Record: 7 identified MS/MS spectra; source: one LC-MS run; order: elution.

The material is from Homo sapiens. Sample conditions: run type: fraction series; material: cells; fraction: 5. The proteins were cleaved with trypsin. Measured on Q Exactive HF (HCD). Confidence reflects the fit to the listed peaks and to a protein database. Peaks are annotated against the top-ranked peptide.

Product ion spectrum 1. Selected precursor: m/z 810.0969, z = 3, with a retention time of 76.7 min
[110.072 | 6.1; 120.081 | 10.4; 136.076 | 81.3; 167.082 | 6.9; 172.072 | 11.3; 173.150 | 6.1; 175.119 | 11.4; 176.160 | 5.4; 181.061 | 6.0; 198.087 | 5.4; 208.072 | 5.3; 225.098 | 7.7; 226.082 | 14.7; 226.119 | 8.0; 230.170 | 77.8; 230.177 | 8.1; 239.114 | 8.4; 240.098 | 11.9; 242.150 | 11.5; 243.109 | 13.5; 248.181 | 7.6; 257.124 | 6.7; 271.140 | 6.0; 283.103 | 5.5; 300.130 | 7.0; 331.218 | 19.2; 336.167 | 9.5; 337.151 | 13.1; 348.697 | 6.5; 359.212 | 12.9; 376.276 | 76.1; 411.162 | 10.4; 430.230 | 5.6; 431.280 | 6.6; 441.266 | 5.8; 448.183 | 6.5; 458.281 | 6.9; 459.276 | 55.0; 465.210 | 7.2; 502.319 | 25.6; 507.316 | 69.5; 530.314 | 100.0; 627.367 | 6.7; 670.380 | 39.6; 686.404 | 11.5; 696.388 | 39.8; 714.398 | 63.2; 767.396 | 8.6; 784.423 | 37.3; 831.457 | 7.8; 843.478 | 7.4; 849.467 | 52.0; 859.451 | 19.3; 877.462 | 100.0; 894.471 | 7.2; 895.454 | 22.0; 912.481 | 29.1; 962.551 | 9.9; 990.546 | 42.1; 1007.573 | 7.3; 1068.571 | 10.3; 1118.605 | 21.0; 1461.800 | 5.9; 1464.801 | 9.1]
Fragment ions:
m/z 376.276: y_1
m/z 507.316: y_2
m/z 670.380: y_3
m/z 784.423: y_4
m/z 912.481: y_5
m/z 1068.571: y_7
m/z 331.218: b_1
m/z 459.276: b_2
m/z 530.314: b_3
m/z 627.367: b_4
m/z 714.398: b_5
m/z 877.462: b_6
m/z 990.546: b_7
m/z 1118.605: b_8
m/z 767.396: y_4-NH3
m/z 895.454: y_5-NH3
m/z 441.266: b_2-H2O
m/z 696.388: b_5-H2O
m/z 859.451: b_6-H2O
m/z 431.280: a_2
m/z 502.319: a_3
m/z 686.404: a_5
m/z 849.467: a_6
m/z 962.551: a_7
m/z 172.072: int(NG)
m/z 242.150: int(LQ)
m/z 243.109: int(QN)
m/z 257.124: int(QQ)
m/z 271.140: int(NGV)
m/z 300.130: int(QNG)
m/z 136.076: imm Y
m/z 230.170: cleaved tag
Interpretation: (+229.16)-TQAPSYLQQNGVQNYMK(+229.16) - secure, 99%
Share of listed intensity explained: 81%
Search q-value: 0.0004
Species: Homo sapiens
Observed mass: 2427.269 Da

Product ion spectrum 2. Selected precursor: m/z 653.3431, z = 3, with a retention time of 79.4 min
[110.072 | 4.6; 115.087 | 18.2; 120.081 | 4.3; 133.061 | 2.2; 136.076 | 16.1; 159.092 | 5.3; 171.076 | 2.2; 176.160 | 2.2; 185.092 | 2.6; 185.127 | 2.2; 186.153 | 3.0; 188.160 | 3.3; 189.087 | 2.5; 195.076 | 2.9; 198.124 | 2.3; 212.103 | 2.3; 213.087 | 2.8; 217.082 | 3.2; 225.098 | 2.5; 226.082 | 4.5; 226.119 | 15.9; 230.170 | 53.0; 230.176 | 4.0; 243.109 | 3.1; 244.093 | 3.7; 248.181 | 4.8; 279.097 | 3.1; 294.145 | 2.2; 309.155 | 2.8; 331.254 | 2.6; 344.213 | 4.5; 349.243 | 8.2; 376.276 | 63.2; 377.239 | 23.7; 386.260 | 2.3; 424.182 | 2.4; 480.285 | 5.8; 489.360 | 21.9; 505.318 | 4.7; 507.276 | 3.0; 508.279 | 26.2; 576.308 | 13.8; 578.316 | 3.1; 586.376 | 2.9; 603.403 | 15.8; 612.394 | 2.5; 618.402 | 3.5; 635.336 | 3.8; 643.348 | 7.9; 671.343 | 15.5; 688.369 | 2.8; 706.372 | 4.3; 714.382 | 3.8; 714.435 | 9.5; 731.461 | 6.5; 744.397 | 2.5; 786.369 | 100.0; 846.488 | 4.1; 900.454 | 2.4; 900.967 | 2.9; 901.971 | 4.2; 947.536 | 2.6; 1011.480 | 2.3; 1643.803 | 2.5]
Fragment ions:
m/z 376.276: y_1
m/z 489.360: y_2
m/z 603.403: y_3
m/z 731.461: y_4
m/z 846.488: y_5
m/z 947.536: y_6
m/z 377.239: b_1
m/z 508.279: b_2
m/z 671.343: b_3
m/z 786.369: b_4
m/z 1011.480: b_6
m/z 586.376: y_3-NH3
m/z 714.435: y_4-NH3
m/z 578.316: y_8-NH3(2+)
m/z 635.336: y_9-H2O(2+)
m/z 349.243: a_1
m/z 480.285: a_2
m/z 643.348: a_3
m/z 185.092: int(DP-CO)
m/z 189.087: int(TD-CO)
m/z 198.124: int(PQ-CO)
m/z 213.087: int(DP)
m/z 217.082: int(TD)
m/z 226.119: int(PQ)
m/z 243.109: int(QN)
m/z 244.093: int(DQ)
m/z 279.097: int(YD)
m/z 120.081: imm F
m/z 136.076: imm Y
m/z 230.170: cleaved tag
Interpretation: (+229.16)-FMYDPQTDQNIK(+229.16) - secure, 99%
Share of listed intensity explained: 76%
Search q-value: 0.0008
Species: Homo sapiens
Observed mass: 1957.007 Da

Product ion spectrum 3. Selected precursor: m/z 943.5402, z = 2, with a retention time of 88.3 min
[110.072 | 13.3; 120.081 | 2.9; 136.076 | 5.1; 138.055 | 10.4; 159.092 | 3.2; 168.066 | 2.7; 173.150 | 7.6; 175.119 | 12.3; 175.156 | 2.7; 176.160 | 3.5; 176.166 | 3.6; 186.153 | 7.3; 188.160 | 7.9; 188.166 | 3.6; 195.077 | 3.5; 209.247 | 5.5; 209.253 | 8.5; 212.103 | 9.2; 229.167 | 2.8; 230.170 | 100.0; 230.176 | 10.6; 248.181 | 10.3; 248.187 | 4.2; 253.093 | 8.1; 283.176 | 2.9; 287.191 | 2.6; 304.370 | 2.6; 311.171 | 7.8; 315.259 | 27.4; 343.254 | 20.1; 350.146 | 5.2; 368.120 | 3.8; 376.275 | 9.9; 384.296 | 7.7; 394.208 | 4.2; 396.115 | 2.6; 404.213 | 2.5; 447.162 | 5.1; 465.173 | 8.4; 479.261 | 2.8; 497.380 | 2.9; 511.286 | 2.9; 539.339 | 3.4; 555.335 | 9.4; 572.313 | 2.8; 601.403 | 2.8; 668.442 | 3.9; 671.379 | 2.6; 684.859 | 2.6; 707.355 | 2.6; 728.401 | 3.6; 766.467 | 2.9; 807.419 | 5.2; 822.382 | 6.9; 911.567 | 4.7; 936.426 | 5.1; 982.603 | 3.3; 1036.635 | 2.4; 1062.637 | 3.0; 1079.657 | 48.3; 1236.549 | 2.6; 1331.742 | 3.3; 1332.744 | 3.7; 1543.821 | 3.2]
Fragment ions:
m/z 175.119: y_1
m/z 601.403: y_5
m/z 911.567: y_8
m/z 982.603: y_9
m/z 1079.657: y_10
m/z 1331.742: y_12
m/z 1543.821: y_14
m/z 343.254: b_1
m/z 555.335: b_3
m/z 807.419: b_5
m/z 1062.637: y_10-NH3
m/z 684.859: b_11-H2O(2+)
m/z 315.259: a_1
m/z 311.171: int(PNV)
m/z 350.146: int(PDH)
m/z 368.120: int(DHD)
m/z 465.173: int(PDHD)
m/z 479.261: int(PAPNV)
m/z 511.286: int(PNVTV)
m/z 110.072: imm H
m/z 230.170: cleaved tag
m/z 1332.744: y_12 13C
Interpretation: (+229.16)-IPDHDPAPNVTVLLR - secure, 99%
Share of listed intensity explained: 59%
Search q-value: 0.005
Species: Homo sapiens
Observed mass: 1885.066 Da

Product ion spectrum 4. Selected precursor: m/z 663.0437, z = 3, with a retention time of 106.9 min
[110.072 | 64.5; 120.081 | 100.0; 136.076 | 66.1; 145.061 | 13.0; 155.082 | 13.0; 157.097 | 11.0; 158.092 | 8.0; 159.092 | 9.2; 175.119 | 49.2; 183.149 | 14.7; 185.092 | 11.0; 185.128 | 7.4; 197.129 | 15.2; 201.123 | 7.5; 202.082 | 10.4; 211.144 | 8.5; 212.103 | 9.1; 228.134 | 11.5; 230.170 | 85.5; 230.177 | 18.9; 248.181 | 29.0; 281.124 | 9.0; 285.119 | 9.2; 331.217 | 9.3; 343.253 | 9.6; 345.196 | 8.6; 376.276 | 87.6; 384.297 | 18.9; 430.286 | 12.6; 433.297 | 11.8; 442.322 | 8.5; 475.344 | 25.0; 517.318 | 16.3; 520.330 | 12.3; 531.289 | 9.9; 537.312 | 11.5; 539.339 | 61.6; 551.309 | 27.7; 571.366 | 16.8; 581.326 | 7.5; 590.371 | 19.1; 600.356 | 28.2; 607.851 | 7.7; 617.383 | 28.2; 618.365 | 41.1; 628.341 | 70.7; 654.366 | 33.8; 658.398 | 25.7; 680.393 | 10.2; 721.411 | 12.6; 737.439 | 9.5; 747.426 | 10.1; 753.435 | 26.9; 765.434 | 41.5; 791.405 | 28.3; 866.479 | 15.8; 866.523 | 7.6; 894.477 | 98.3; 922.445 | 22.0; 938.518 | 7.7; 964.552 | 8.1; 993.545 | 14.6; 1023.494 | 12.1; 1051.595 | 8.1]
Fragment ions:
m/z 376.276: y_1
m/z 539.339: y_2
m/z 654.366: y_3
m/z 753.435: y_4
m/z 866.523: y_5
m/z 331.217: b_1
m/z 430.286: b_2
m/z 517.318: b_3
m/z 618.365: b_4
m/z 765.434: b_5
m/z 894.477: b_6
m/z 993.545: b_7
m/z 600.356: b_4-H2O
m/z 747.426: b_5-H2O
m/z 590.371: a_4
m/z 737.439: a_5
m/z 866.479: a_6
m/z 228.134: int(VQ)
m/z 120.081: imm F
m/z 136.076: imm Y
m/z 230.170: cleaved tag
Interpretation: (+229.16)-TVSTFEVQIVDYK(+229.16) - secure, 99%
Share of listed intensity explained: 52%
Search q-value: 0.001
Species: Homo sapiens
Observed mass: 1986.109 Da

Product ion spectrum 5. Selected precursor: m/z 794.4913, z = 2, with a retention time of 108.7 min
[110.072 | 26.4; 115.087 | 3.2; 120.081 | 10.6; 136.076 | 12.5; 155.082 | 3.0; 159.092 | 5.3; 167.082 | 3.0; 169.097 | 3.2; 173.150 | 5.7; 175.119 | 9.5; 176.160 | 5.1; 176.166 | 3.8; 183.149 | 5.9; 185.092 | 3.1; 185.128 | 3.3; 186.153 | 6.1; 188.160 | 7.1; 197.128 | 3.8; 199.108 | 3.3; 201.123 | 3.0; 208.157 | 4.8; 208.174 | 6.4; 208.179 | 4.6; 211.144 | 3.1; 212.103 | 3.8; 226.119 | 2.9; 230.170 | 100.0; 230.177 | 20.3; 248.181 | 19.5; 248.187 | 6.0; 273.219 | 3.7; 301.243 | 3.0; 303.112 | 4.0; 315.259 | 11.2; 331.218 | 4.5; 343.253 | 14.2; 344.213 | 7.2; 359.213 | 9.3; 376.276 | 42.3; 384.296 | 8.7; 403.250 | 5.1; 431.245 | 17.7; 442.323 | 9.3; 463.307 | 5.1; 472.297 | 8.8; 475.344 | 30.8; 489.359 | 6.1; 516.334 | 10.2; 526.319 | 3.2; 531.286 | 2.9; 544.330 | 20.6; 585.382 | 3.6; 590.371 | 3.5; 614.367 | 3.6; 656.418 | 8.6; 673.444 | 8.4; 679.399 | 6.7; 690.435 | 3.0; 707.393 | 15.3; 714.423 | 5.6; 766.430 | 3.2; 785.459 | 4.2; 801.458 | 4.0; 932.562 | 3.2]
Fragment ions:
m/z 376.276: y_1
m/z 489.359: y_2
m/z 690.435: y_4
m/z 932.562: y_6
m/z 343.253: b_1
m/z 442.323: b_2
m/z 656.418: b_4
m/z 785.459: b_5
m/z 614.367: y_9-H2O(2+)
m/z 315.259: a_1
m/z 230.170: cleaved tag
Interpretation: (+229.16)-IVVDELSNLK(+229.16) - secure, 99%
Share of listed intensity explained: 34%
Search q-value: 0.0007
Species: Homo sapiens
Observed mass: 1586.968 Da

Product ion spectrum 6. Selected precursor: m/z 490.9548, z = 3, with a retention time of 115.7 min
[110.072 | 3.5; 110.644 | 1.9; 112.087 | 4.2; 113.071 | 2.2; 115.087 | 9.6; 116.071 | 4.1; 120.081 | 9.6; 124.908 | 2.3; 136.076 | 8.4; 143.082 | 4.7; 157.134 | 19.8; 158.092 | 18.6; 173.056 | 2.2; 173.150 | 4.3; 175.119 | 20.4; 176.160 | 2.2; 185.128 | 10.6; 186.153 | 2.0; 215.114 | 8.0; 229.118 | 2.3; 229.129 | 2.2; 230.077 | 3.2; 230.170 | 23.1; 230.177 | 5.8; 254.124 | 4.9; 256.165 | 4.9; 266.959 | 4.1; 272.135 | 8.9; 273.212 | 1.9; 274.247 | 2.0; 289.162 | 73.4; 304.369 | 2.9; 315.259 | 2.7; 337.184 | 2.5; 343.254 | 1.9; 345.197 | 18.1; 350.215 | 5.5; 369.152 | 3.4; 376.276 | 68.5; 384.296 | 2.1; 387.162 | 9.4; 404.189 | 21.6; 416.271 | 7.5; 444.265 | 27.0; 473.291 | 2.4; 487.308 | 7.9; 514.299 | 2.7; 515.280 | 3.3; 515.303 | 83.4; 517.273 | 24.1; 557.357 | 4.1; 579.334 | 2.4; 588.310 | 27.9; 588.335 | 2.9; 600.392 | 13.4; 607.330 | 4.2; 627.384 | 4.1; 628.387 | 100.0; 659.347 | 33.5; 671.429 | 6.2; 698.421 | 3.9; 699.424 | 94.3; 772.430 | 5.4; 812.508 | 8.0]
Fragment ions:
m/z 175.119: y_1
m/z 289.162: y_3
m/z 404.189: y_4
m/z 517.273: y_5
m/z 588.310: y_6
m/z 659.347: y_7
m/z 772.430: y_8
m/z 514.299: y_11(2+)
m/z 345.197: b_1
m/z 444.265: b_2
m/z 515.303: b_3
m/z 628.387: b_4
m/z 699.424: b_5
m/z 812.508: b_6
m/z 158.092: y_1-NH3
m/z 215.114: y_2-NH3
m/z 272.135: y_3-NH3
m/z 387.162: y_4-NH3
m/z 416.271: a_2
m/z 487.308: a_3
m/z 600.392: a_4
m/z 671.429: a_5
m/z 115.087: int(AA-CO)
m/z 143.082: int(AA)
m/z 157.134: int(AL-CO)
m/z 173.056: int(DG)
m/z 185.128: int(AL)
m/z 229.118: int(LD)
m/z 230.077: int(DGG)
m/z 256.165: int(ALA)
m/z 112.087: imm R-NH3
m/z 230.170: cleaved tag
Interpretation: (+229.16)-DVALALAALDGGR - secure, 99%
Share of listed intensity explained: 80%
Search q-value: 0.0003
Species: Homo sapiens
Observed mass: 1469.843 Da

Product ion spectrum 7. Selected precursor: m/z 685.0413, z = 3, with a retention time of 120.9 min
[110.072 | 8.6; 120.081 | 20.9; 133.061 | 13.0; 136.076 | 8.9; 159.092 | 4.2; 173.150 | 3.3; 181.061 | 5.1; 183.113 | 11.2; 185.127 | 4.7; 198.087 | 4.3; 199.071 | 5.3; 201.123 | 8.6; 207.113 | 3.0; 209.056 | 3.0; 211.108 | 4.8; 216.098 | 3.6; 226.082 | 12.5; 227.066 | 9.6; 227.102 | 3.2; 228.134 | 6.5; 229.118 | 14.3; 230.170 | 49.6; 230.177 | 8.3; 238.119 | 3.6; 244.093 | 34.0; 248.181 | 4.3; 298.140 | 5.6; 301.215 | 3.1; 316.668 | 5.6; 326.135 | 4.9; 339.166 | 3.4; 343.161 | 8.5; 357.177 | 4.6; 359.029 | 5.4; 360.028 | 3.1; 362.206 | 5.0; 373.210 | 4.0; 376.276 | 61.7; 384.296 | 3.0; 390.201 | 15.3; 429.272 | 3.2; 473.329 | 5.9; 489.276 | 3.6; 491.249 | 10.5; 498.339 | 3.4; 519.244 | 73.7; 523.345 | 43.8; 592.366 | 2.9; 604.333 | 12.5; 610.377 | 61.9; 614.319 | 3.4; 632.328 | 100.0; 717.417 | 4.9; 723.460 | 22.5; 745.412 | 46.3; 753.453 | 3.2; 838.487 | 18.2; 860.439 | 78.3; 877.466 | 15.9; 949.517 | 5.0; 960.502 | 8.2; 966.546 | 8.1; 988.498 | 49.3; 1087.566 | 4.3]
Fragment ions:
m/z 376.276: y_1
m/z 523.345: y_2
m/z 610.377: y_3
m/z 723.460: y_4
m/z 838.487: y_5
m/z 966.546: y_6
m/z 390.201: b_1
m/z 519.244: b_2
m/z 632.328: b_3
m/z 745.412: b_4
m/z 860.439: b_5
m/z 988.498: b_6
m/z 1087.566: b_7
m/z 592.366: y_3-H2O
m/z 949.517: y_6-NH3
m/z 614.319: b_3-H2O
m/z 362.206: a_1
m/z 491.249: a_2
m/z 604.333: a_3
m/z 717.417: a_4
m/z 960.502: a_6
m/z 183.113: int(LS-H2O)
m/z 201.123: int(LS)
m/z 216.098: int(DQ-CO)
m/z 228.134: int(QV)
m/z 229.118: int(LD)
m/z 244.093: int(DQ)
m/z 343.161: int(DQV)
m/z 357.177: int(LDQ)
m/z 120.081: imm F
m/z 230.170: cleaved tag
Interpretation: (+229.16)-C(+57.02)ELLDQVQDLSFK(+229.16) - secure, 99%
Share of listed intensity explained: 81%
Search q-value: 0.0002
Species: Homo sapiens
Observed mass: 2052.102 Da